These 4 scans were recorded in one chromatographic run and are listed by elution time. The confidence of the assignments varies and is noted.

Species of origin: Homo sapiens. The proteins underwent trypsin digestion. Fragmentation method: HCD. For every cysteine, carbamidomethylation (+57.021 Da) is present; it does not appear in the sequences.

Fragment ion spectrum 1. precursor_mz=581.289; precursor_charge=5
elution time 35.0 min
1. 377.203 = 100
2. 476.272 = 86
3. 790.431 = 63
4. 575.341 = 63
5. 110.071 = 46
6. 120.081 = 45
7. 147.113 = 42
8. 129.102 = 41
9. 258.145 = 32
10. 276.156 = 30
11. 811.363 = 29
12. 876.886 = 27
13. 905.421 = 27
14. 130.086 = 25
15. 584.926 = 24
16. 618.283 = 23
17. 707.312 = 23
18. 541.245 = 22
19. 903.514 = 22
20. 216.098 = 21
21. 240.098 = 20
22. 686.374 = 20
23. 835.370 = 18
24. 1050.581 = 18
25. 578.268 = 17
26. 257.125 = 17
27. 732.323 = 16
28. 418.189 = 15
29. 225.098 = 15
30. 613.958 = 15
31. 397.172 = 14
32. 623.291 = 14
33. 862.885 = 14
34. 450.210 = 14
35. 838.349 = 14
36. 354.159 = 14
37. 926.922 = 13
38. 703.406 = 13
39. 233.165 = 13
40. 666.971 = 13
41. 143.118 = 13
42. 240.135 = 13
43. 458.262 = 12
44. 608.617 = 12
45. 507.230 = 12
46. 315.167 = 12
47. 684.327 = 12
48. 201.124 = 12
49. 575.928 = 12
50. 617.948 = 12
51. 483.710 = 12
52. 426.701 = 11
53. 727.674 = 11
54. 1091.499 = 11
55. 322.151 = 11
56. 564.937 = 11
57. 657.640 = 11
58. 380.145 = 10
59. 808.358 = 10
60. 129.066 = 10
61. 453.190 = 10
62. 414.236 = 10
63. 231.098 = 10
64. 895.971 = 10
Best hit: MPSHQGAEQQQQQHHVFISQVVTEK at M+1 (confidence 0.90)
Formula: C124H193N39O40S
Calculated mass: 2900.3988 Da
Intensity explained: 72%
Cleavages seen: 14 of 24
From protein: Protein transport protein Sec31A (SEC31A, O94979)
Organism: Homo sapiens
Residues whose order the peaks leave open: M1-H4, Q5-E8, Q10-H14
Fragment ions:
m/z 147.113: y1 +K
m/z 276.156: y2 +E
m/z 377.203: y3 +T
m/z 476.272: y4 +V
m/z 575.341: y5 +V
m/z 703.406: y6 +Q
m/z 790.431: y7 +S
m/z 903.514: y8 +I
m/z 1050.581: y9 +F
m/z 453.190: b4
m/z 838.349: b8
m/z 483.710: b9(2+) +Q
m/z 808.358: b14(2+)
m/z 876.886: b15(2+) +H
m/z 584.926: b15(3+)
m/z 617.948: b16(3+) +V
m/z 666.971: b17(3+) +F
m/z 129.102: y1-H2O
m/z 130.086: y1-NH3
m/z 258.145: y2-H2O
m/z 458.262: y4-H2O
m/z 686.374: y6-NH3
m/z 895.971: y15-NH3(2+)
m/z 1091.499: b19-NH3(2+)
m/z 129.066: int GA
m/z 201.124: int IS
m/z 216.098: int SQ
m/z 225.098: int SH
m/z 231.098: int TE
m/z 257.125: int QQ
m/z 315.167: int SQV
m/z 322.151: int PSH
m/z 414.236: int SQVV
m/z 450.210: int PSHQ
m/z 507.230: int PSHQG
m/z 578.268: int PSHQGA
m/z 110.071: immonium H
m/z 120.081: immonium F
m/z 618.283: b16(3+)+i

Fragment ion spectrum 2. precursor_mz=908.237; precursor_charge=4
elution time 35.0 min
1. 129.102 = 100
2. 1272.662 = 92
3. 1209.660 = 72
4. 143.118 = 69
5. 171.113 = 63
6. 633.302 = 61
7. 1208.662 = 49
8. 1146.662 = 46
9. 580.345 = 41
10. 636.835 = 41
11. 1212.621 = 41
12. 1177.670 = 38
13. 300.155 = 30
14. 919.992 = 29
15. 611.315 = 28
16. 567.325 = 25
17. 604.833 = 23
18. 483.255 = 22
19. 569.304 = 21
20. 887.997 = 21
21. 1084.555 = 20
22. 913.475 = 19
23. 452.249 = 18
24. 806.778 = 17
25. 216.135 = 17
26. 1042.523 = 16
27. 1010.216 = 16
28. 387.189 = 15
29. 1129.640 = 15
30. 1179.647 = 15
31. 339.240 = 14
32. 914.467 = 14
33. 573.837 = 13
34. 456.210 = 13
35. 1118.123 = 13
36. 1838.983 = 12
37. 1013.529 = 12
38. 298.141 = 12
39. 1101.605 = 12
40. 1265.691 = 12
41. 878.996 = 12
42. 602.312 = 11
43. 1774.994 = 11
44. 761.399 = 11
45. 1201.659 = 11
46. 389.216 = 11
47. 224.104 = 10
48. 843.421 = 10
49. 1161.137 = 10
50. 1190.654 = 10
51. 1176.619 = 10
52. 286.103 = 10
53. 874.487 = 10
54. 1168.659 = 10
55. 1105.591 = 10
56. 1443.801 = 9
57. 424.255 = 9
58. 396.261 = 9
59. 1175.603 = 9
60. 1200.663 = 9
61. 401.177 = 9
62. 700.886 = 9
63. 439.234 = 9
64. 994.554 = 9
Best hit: AVESSKPLSNAQPSGPLKPVGNAKPAETLKPM(ox)GNAK (confidence 0.90)
Formula: C157H265N45O51S
Calculated mass: 3628.9247 Da
Intensity explained: 80%
Cleavages seen: 17 of 35
From protein: Myosin light chain kinase, smooth muscle (MYLK, Q15746)
Organism: Homo sapiens
Residues whose order the peaks leave open: A1-V2, S5-K6, P7-N10, S14-K18, P19-V20, G21-A23, A26-T28, P31-M32, G33-K36
Fragment ions:
m/z 389.216: y4
m/z 633.302: y6 +PM(ox)
m/z 761.399: y7 +K
m/z 874.487: y8 +L
m/z 1175.603: y11 +AET
m/z 1272.662: y12 +P
m/z 636.835: y12(2+)
m/z 700.886: y13(2+) +K
m/z 1838.983: y18
m/z 919.992: y18(2+)
m/z 1161.137: y23(2+)
m/z 1209.660: y24(2+) +P
m/z 806.778: y24(3+)
m/z 1010.216: y30(3+)
m/z 171.113: b2 +AV
m/z 300.155: b3 +E
m/z 387.189: b4 +S
m/z 602.312: b6 +SK
m/z 1013.529: b10
m/z 1084.555: b11 +A
m/z 1212.621: b12 +Q
m/z 994.554: b20(2+)
m/z 1179.647: b24(2+)
m/z 129.102: y1-H2O
m/z 569.304: y6-CH4SO
m/z 1208.662: y12-CH4SO
m/z 604.833: y12-CH4SO(2+)
m/z 887.997: y18-CH4SO(2+)
m/z 1177.670: y24-CH4SO(2+)
m/z 1200.663: y24-H2O(2+)
m/z 456.210: b5-H2O
m/z 143.118: a2
m/z 216.135: int SK
m/z 298.141: int PAE
m/z 339.240: int KPL
m/z 396.261: int GPLK
m/z 401.177: int SNAQ
m/z 452.249: int PSGPL
m/z 483.255: int PLSNA
m/z 567.325: int PVGNAK
m/z 580.345: int PSGPLK
m/z 611.315: int PLSNAQ

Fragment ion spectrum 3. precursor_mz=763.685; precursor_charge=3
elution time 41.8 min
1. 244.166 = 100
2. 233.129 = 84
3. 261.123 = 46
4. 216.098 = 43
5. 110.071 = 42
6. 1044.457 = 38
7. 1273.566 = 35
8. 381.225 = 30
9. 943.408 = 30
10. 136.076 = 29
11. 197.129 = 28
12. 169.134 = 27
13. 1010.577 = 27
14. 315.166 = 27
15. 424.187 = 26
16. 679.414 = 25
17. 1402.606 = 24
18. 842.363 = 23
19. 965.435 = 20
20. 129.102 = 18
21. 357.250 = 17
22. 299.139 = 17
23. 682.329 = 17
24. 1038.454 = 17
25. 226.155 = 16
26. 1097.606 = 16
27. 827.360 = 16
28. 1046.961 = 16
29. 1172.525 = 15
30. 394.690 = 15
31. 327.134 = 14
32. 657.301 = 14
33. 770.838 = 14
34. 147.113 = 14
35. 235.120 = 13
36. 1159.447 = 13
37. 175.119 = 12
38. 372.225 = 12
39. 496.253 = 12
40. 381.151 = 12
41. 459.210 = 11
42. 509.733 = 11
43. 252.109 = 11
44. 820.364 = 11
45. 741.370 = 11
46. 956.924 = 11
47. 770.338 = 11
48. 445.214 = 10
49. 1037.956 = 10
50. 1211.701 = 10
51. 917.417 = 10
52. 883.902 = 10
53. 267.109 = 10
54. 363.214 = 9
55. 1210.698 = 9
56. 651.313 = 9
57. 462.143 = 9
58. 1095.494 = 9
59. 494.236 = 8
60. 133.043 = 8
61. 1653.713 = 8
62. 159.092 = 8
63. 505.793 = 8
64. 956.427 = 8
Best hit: VPYYINHETQTTCWDHPK (confidence 0.50) or VPYYINHQ(deam)TQTTCWDHPK (confidence 0.35)
The evidence is split between these peptides.
Fragment ions under the best match:
m/z 147.113: y1 +K
m/z 244.166: y2 +P
m/z 381.225: y3 +H
m/z 496.253: y4 +D
m/z 682.329: y5 +W
m/z 842.363: y6 +C
m/z 943.408: y7 +T
m/z 1044.457: y8 +T
m/z 1172.525: y9 +Q
m/z 1273.566: y10 +T
m/z 1402.606: y11 +E
m/z 770.338: y12(2+) +H
m/z 1653.713: y13 +N
m/z 827.360: y13(2+)
m/z 883.902: y14(2+) +I
m/z 965.435: y15(2+) +Y
m/z 1046.961: y16(2+) +Y
m/z 1095.494: y17(2+) +P
m/z 197.129: b2 +VP
m/z 129.102: y1-H2O
m/z 226.155: y2-H2O
m/z 363.214: y3-H2O
m/z 956.427: y15-H2O(2+)
m/z 956.924: y15-NH3(2+)
m/z 1037.956: y16-H2O(2+)
m/z 1038.454: y16-NH3(2+)
m/z 169.134: a2
m/z 233.129: int PY-CO
m/z 235.120: int HP
m/z 252.109: int NH
m/z 261.123: int PY
m/z 267.109: int HE
m/z 299.139: int YY-CO
m/z 327.134: int YY
m/z 381.151: int NHE
m/z 424.187: int PYY
m/z 462.143: int CWD
m/z 494.236: int INHE
m/z 651.313: int PYYIN
m/z 110.071: immonium H
m/z 133.043: immonium C(cam)
m/z 136.076: immonium Y
m/z 159.092: immonium W
m/z 770.838: y12(2+)+i

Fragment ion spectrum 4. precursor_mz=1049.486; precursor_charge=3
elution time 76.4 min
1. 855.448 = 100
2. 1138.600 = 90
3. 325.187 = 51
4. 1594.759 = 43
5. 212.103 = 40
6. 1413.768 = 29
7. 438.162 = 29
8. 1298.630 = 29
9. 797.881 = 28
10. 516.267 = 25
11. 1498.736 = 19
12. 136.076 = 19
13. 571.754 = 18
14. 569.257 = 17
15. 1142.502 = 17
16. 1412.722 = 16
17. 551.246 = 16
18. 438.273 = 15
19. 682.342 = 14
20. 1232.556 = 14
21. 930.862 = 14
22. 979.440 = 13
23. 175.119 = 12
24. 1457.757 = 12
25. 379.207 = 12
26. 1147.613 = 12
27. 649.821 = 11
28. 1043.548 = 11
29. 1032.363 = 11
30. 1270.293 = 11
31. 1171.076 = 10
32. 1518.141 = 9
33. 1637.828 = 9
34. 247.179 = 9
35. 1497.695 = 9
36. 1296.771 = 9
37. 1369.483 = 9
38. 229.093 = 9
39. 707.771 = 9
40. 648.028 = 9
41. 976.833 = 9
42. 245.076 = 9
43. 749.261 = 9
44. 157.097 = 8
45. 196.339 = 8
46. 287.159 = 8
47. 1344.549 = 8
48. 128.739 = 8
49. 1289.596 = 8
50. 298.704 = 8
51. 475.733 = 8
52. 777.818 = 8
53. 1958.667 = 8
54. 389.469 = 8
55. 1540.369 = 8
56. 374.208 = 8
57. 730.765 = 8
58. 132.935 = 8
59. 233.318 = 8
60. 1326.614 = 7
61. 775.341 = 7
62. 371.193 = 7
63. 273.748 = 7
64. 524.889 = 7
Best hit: EDPNLISVNNFEDCSLCPSVPIEHGFR at M+1 (confidence 0.90)
Formula: C135H205N37O46S2
Calculated mass: 3144.4281 Da
Intensity explained: 45%
Cleavages seen: 10 of 26
From protein: Protein TASOR (TASOR, Q9UK61)
Organism: Homo sapiens
Residues whose order the peaks leave open: E1-D2, P3-L5, S7-C14, S15-L16, P18-V20, P21-E23, G25-F26
Fragment ions:
m/z 175.119: y1 +R
m/z 379.207: y3 +GF
m/z 516.267: y4 +H
m/z 855.448: y7 +PIE
m/z 1138.600: y10 +PSV
m/z 1298.630: y11 +C
m/z 649.821: y11(2+)
m/z 1498.736: y13 +SL
m/z 1232.556: y21(2+)
m/z 245.076: b2 +ED
m/z 569.257: b5 +PNL
m/z 682.342: b6 +I
m/z 438.162: b4-H2O
m/z 551.246: b5-H2O
m/z 325.187: int PNL
m/z 438.273: int PNLI